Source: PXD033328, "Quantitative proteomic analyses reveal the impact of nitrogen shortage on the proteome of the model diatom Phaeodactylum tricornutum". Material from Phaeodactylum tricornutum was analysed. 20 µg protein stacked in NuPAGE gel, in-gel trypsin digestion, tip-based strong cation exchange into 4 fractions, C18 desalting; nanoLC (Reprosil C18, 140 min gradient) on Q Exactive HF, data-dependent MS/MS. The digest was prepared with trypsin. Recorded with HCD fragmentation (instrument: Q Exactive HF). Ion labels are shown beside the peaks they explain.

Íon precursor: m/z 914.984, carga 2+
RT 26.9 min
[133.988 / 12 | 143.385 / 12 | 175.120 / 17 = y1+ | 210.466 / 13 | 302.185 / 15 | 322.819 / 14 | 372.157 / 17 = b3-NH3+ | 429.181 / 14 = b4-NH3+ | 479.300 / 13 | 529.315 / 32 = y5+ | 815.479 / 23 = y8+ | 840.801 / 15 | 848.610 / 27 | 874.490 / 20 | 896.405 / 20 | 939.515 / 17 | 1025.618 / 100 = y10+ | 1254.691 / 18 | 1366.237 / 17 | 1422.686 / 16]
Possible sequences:
1) QM(ox)LGETQPLASKPGSIR: 0.90
PTMs: oxidation on M2 | Molecular formula: C77H133N23O26S | Calculated monoisotopic mass: 1827.9513 Da | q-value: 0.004 | Taxon: Phaeodactylum tricornutum | Measured neutral mass: 1827.953 Da